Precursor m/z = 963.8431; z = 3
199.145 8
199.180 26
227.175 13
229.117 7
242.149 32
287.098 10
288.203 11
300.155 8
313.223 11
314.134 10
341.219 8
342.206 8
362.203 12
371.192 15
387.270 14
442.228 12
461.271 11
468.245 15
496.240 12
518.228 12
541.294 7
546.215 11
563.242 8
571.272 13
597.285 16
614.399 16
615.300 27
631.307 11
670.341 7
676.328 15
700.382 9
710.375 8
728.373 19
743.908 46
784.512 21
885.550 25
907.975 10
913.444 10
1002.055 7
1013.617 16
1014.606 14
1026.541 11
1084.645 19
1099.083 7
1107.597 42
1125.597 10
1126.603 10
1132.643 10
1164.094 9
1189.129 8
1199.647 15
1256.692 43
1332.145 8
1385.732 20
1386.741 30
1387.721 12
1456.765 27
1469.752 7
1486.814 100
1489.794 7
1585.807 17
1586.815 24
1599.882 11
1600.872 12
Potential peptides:
1) LLDGNYPDTTSLIPQESKTEIIVNTK, probability 90%
Molecular formula: C127H209N31O45
Protein: Beta sliding clamp (BATR1942_18620, A0ABM5M3C4)
Protein positions: 244-269
Species: Bacillus atrophaeus
Precursor neutral mass: 2888.507 Da
Order not shown by the fragments: G4-N5, P7-L12, P14-I22, N24-K26
Annotated peaks:
199.145 8 n/a
199.180 26 a2
227.175 13 b2
229.117 7 n/a
242.149 32 n/a
287.098 10 DGN internal
288.203 11 n/a
300.155 8 n/a
313.223 11 n/a
314.134 10 PDT internal
341.219 8 n/a
342.206 8 b3
362.203 12 y3
371.192 15 n/a
387.270 14 n/a
442.228 12 n/a
461.271 11 y4
468.245 15 IPQE internal
496.240 12 b5-17
518.228 12 n/a
541.294 7 n/a
546.215 11 n/a
563.242 8 n/a
571.272 13 n/a
597.285 16 n/a
614.399 16 n/a
615.300 27 PDTTSL internal
631.307 11 n/a
670.341 7 n/a
676.328 15 b6
700.382 9 n/a
710.375 8 n/a
728.373 19 n/a
743.908 46 y13^2
784.512 21 n/a
885.550 25 n/a
907.975 10 n/a
913.444 10 n/a
1002.055 7 n/a
1013.617 16 n/a
1014.606 14 n/a
1026.541 11 n/a
1084.645 19 n/a
1099.083 7 y20-17^2
1107.597 42 y20^2
1125.597 10 n/a
1126.603 10 n/a
1132.643 10 n/a
1164.094 9 n/a
1189.129 8 y21^2
1199.647 15 n/a
1256.692 43 n/a
1332.145 8 n/a
1385.732 20 n/a
1386.741 30 n/a
1387.721 12 n/a
1456.765 27 n/a
1469.752 7 n/a
1486.814 100 y13
1489.794 7 n/a
1585.807 17 n/a
1586.815 24 n/a
1599.882 11 y14
1600.872 12 y14 M+1
Probably mixed in: VAAVEAEGDAQTGINIVLR/2 at m/z 963.52, with 242.149 = b3 | 288.203 = y2 | 341.219 = b4 | 387.270 = y3 | 541.294 = b6 | 614.399 = y5 | 670.341 = b7 | 885.550 = y8 | 1084.645 = y10 | 1256.692 = y12 | 1385.732 = y13 | 1456.765 = y14

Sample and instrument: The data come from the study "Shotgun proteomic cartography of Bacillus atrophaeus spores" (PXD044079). Organism of origin: Bacillus atrophaeus ATCC 9372. Experimental condition: strain: ATCC 9372; material: spores; extract: SDS-PAGE single band, trypsin digest. Peptides were generated by digestion with trypsin. The measurements were made on Q Exactive HF.